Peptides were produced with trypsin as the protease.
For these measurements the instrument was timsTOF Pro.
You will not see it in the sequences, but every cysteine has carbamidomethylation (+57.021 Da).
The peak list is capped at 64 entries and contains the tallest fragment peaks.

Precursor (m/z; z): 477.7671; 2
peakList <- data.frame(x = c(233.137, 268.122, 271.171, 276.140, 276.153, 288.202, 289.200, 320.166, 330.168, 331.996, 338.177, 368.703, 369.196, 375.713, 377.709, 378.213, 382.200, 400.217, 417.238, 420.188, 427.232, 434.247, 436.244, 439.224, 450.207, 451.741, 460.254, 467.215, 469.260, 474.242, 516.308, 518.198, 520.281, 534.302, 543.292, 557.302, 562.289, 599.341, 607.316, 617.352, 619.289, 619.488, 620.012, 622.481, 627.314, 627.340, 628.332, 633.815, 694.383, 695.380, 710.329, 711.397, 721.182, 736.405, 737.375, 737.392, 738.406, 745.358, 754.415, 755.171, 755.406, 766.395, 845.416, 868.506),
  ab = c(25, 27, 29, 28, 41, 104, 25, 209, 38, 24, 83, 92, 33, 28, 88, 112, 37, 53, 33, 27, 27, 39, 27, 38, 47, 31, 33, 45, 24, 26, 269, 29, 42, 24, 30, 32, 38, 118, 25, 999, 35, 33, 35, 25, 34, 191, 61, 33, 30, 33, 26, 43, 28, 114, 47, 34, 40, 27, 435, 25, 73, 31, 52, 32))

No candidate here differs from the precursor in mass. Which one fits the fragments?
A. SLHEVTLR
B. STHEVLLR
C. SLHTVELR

C, SLHTVELR.

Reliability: secure
Interpreted peaks: 271.171 = y2-NH3 | 288.202 = y2 | 320.166 = b3-H2O | 338.177 = b3 | 368.703 = y6-H2O 2+ | 369.196 = y6-NH3 2+ | 377.709 = y6 2+ | 400.217 = y3-NH3 | 417.238 = y3 | 434.247 = y7 2+ | 439.224 = b4 | 467.215 = internal-HTVE | 469.260 = p-NH3 2+ | 516.308 = y4 | 520.281 = b5-H2O | 599.341 = y5-H2O | 617.352 = y5 | 736.405 = y6-H2O | 737.392 = y6-NH3 | 754.415 = y6